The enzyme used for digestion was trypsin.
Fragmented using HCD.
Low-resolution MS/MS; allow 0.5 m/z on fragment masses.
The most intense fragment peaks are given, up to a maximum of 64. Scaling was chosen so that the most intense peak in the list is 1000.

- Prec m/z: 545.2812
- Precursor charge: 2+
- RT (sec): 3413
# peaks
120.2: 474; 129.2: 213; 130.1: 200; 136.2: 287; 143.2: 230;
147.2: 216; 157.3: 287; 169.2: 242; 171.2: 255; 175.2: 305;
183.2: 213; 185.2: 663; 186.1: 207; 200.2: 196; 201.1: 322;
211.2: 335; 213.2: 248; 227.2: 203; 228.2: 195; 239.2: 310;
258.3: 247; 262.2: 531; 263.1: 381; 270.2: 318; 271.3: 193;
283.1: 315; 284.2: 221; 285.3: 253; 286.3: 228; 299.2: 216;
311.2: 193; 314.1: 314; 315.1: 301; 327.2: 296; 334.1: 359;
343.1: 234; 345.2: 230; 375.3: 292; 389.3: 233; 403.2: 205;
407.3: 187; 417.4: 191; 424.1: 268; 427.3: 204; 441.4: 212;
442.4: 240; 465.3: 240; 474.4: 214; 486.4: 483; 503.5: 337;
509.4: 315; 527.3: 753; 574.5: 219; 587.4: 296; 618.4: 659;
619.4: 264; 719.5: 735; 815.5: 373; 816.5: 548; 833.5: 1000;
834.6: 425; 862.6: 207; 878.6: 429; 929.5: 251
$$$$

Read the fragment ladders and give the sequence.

The 2+ precursor at m/z 545.2812 corresponds to a neutral mass of 1088.548 Da.

Reading the y ions from the C-terminus, with water plus a proton (19.018) as the start:
y1 175.2: +156.2 = R
y2 262.2: +87.0 = S
y3 375.3: +113.1 = L/I
y4 503.5: +128.2 = K/Q
y5 618.4: +114.9 = D
y6 719.5: +101.1 = T
y7 833.5: +114.0 = N
Interval from the last y ion to the full peptide (MH+): 256.1 = tentatively K/Q + K/Q

Reading, N- to C-terminus: (256.1 Da)NTD(K/Q)LSR (unresolved stretches are given as masses). I and L are not distinguished.

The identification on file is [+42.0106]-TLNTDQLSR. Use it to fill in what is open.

[+42.0106]-TL accounts for the 256.1 gap (calc. 256.142).
Total: 1088.546 Da calculated, 1088.548 Da from the precursor.

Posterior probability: 0.99
Peaks accounted for:
  157.3 y1-H2O
  175.2 y1
  239.2 b2-H2O
  262.2 y2
  375.3 y3
  417.4 y7²⁺
  503.5 y4
  587.4 b5
  618.4 y5
  619.4 y5 isotope
  719.5 y6
  833.5 y7
  834.6 y7 isotope
  929.5 y8-NH3